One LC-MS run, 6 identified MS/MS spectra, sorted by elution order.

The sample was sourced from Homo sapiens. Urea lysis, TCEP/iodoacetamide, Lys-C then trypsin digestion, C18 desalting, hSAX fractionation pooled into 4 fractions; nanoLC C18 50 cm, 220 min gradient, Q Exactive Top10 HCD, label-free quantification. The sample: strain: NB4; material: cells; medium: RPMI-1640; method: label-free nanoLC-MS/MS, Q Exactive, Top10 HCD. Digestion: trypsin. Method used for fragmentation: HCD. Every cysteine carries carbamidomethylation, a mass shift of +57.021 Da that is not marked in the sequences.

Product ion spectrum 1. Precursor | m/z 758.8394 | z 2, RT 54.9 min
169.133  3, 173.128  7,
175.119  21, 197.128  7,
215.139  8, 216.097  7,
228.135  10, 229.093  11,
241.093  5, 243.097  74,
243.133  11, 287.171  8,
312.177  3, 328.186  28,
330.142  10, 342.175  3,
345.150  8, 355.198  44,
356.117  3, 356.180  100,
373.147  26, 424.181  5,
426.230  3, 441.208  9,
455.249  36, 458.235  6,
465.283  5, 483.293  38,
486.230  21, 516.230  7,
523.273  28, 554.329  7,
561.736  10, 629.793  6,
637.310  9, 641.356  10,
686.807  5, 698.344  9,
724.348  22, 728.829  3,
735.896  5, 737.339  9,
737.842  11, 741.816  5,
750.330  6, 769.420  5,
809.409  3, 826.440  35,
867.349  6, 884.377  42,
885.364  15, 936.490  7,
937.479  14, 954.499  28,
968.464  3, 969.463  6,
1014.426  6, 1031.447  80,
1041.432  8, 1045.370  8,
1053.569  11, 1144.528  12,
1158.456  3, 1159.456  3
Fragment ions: 175.119 (y1), 312.177 (y2), 523.273 (y4), 637.310 (y5), 724.348 (y6), 884.377 (y7), 1031.447 (y8), 516.230 (y8^2), 1144.528 (y9), 629.793 (y10^2), 686.807 (y11^2), 373.147 (b3), 486.230 (b4), 867.349 (y7-NH3), 1014.426 (y8-NH3), 241.093 (b2-H2O), 356.117 (b3-NH3), 345.150 (a3), 458.235 (a4), 750.330 (parent-NH3^2), 342.175 (NNI internal)
Putative peptide: [Carbamyl]-TNNIFCSNPNHR
Assignment confidence: almost certain, 99%
Chemical formula: C61H93N23O21S

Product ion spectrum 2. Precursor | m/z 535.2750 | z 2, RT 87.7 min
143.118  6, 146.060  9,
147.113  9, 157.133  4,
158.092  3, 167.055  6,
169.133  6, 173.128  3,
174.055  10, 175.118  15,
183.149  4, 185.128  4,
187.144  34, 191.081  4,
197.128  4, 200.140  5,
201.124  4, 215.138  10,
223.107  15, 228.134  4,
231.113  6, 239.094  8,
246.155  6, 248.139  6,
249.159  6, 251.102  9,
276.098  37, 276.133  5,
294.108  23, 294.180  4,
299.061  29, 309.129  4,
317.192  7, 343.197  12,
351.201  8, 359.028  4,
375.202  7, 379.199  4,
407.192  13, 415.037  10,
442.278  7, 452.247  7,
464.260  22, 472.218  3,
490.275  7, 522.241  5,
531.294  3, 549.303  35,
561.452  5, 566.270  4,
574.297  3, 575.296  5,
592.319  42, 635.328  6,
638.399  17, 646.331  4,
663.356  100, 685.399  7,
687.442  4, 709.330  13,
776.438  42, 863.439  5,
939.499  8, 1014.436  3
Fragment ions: 175.118 (y1), 246.155 (y2), 317.192 (y3), 464.260 (y4), 592.319 (y5), 663.356 (y6), 776.438 (y7), 939.499 (y8), 294.108 (b2), 407.192 (b3), 158.092 (y1-NH3), 575.296 (y5-NH3), 646.331 (y6-NH3), 276.098 (b2-H2O), 379.199 (a3), 157.133 (LA-CO internal), 185.128 (LA internal), 248.139 (QF-CO internal), 276.133 (QF internal)
Putative peptide: [Carbamyl]-SYLAQFAAR
Assignment confidence: almost certain, 99%
Chemical formula: C48H72N14O14

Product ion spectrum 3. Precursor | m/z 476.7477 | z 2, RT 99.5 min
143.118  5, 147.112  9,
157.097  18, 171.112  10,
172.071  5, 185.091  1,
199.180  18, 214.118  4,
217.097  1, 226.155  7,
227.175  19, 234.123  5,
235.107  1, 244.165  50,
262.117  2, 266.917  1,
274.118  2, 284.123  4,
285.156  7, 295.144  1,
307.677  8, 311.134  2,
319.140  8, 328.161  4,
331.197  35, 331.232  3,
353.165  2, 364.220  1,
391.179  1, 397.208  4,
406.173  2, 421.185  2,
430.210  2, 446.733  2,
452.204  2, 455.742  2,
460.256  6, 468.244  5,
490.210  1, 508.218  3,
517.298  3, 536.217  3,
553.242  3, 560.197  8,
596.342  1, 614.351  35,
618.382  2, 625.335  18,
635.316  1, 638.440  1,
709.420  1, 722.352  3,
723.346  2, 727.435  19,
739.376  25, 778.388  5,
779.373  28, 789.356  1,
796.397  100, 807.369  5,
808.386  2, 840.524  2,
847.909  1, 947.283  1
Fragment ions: 147.112 (y1), 244.165 (y2), 331.197 (y3), 625.335 (y5), 739.376 (y6), 796.397 (y7), 157.097 (b1), 214.118 (b2), 328.161 (b3), 226.155 (y2-H2O), 460.256 (y4-H2O), 722.352 (y6-NH3), 778.388 (y7-H2O), 779.373 (y7-NH3), 311.134 (b3-NH3), 789.356 (b7-NH3), 172.071 (GN internal), 185.091 (SP internal), 217.097 (FS-H2O internal), 234.123 (NF-CO internal), 235.107 (FS internal), 262.117 (NF internal), 295.144 (FF internal), 319.140 (GNF internal)
Putative peptide: [Carbamyl]-LGNFFSPK
Assignment confidence: almost certain, 99%
Chemical formula: C45H65N11O12

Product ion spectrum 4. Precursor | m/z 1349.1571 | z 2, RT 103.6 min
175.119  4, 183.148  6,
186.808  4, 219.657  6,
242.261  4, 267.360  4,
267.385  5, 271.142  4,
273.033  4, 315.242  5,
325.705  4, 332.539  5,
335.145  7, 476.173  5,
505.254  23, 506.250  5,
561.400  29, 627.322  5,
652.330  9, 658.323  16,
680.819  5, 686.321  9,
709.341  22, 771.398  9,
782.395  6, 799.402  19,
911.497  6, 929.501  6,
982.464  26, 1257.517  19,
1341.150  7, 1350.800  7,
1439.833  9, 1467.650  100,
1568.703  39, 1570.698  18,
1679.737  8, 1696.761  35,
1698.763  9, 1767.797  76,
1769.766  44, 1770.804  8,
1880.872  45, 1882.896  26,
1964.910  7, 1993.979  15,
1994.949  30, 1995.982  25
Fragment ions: 175.119 (y1), 335.145 (y2), 505.254 (y4), 652.330 (y5), 709.341 (y6), 982.464 (y8), 1257.517 (y10), 1467.650 (y12), 1568.703 (y13), 1696.761 (y14), 1767.797 (y15), 1880.872 (y16), 1993.979 (y17), 929.501 (b9), 1679.737 (y14-NH3), 476.173 (b5-NH3), 686.321 (b7-NH3), 799.402 (b8-NH3), 911.497 (b9-H2O)
Putative peptide: GYTNGPILLAQTPICDCLGFGICR isolated at M+1
Assignment confidence: highly likely, 90%
Chemical formula: C117H186N32O35S3

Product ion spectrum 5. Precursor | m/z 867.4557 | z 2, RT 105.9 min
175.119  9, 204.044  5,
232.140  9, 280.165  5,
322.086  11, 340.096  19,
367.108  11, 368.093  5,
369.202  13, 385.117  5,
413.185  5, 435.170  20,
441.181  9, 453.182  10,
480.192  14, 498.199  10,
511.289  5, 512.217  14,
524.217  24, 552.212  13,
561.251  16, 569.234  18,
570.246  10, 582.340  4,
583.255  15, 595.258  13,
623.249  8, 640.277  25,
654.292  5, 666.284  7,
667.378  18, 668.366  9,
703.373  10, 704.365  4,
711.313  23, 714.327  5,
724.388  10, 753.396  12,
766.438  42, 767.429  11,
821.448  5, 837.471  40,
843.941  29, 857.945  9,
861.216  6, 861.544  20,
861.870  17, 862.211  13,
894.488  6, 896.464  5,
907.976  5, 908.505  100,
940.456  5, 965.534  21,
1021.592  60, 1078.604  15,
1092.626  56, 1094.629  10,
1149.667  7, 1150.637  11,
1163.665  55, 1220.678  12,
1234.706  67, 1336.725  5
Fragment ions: 175.119 (y1), 232.140 (y2), 369.202 (y3), 766.438 (y7), 837.471 (y8), 908.505 (y9), 1021.592 (y10), 1092.626 (y11), 1163.665 (y12), 582.340 (y12^2), 1234.706 (y13), 511.289 (PSIAAA internal)
Putative peptide: [Acetyl]-CPSIAAAIAAVNALHGR
Assignment confidence: almost certain, 98%
Chemical formula: C74H124N24O22S

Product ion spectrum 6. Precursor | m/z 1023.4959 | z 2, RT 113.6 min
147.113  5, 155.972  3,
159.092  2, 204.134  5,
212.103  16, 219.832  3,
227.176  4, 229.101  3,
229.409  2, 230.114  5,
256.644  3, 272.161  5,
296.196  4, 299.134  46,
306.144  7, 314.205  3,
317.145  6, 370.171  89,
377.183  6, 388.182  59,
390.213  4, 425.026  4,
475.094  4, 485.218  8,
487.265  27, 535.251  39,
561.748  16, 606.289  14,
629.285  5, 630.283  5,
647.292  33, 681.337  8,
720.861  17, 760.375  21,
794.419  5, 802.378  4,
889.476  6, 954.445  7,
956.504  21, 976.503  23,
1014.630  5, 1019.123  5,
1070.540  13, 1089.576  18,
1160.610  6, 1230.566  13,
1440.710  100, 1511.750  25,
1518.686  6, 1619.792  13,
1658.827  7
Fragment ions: 147.113 (y1), 204.134 (y2), 390.213 (y3), 487.265 (y4), 647.292 (y5), 760.375 (y6), 956.504 (y8), 1070.540 (y9), 1230.566 (y10), 1440.710 (y12), 720.861 (y12^2), 1511.750 (y13), 1658.827 (y14), 230.114 (b2), 317.145 (b3), 388.182 (b4), 535.251 (b5), 606.289 (b6), 212.103 (b2-H2O), 299.134 (b3-H2O), 370.171 (b4-H2O), 306.144 (SAF internal), 377.183 (SAFA internal), 485.218 (PICN internal), 681.337 (PICNPV internal), 159.092 (imm(W))
Putative peptide: [Carbamyl]-SVSAFAPICNPVLCPWGK
Assignment confidence: almost certain, 99%
Chemical formula: C92H140N24O25S2